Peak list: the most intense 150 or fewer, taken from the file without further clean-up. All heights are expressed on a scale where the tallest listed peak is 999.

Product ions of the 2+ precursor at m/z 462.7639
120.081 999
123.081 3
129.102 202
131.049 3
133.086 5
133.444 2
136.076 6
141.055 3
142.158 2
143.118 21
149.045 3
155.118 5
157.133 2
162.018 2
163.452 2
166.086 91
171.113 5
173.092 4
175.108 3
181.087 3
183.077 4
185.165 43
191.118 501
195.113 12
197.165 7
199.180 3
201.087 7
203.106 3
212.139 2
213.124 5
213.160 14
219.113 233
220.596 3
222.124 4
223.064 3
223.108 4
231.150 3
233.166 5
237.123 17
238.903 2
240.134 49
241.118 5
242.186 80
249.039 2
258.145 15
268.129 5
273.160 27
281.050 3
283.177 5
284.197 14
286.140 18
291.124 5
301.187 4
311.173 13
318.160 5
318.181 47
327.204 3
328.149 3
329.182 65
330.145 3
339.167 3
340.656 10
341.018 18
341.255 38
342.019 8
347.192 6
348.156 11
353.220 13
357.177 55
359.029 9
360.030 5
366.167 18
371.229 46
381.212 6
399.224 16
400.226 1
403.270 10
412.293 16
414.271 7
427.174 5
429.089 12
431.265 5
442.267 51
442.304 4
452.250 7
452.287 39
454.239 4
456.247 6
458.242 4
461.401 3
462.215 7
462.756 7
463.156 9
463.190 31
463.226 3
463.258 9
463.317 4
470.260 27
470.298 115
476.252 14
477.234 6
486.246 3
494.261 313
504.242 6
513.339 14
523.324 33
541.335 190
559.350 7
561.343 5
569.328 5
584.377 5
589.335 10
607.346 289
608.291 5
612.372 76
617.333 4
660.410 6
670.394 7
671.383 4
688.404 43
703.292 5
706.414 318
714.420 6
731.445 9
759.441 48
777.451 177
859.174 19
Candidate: FAVIKEAF, firm
Elemental formula: C46H69N9O11; Calculated monoisotopic mass: 923.5117 Da; Error: +1.7 ppm; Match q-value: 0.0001; Organism: Homo sapiens; Neutral mass: 923.513 Da
Matched peaks: 120.081 is immonium F | 143.118 is int(AV-CO) | 166.086 is y1 | 171.113 is int(AV) | 173.092 is int(EA-CO) | 183.077 is int(EA-H2O) | 185.165 is int(VI-CO) | 191.118 is a2 | 201.087 is int(EA) | 213.160 is int(VI) | 219.113 is b2 | 237.123 is y2 | 240.134 is int(KE-H2O) | 242.186 is int(IK) | 258.145 is int(KE) | 284.197 is int(AVI) | 311.173 is int(KEA-H2O) | 318.181 is b3 | 329.182 is int(KEA) | 341.255 is int(VIK) | 348.156 is y3-H2O | 353.220 is int(IKE-H2O) | 366.167 is y3 | 371.229 is int(IKE) | 403.270 is a4 | 412.293 is int(AVIK) | 431.265 is b4 | 442.267 is int(IKEA) | 470.298 is int(VIKE) | 476.252 is y4-H2O | 477.234 is y4-NH3 | 494.261 is y4 | 589.335 is y5-H2O | 607.346 is y5 | 660.410 is a6 | 670.394 is b6-H2O | 671.383 is b6-NH3 | 688.404 is b6 | 706.414 is y6 | 731.445 is a7 | 759.441 is b7 | 777.451 is y7

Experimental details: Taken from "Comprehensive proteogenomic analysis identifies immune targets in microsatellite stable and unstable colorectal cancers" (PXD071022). Sample from Homo sapiens. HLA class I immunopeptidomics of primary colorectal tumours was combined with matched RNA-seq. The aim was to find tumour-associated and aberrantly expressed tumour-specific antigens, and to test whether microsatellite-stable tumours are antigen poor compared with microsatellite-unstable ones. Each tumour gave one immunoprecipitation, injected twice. Conditions of this sample: material: primary tumor tissue (colon); clinical group: colorectal adenocarcinoma; extract: HLA class I peptides (W6/32 immunoprecipitation). Prep note: protease digestion skipped. Measured on Orbitrap Ascend.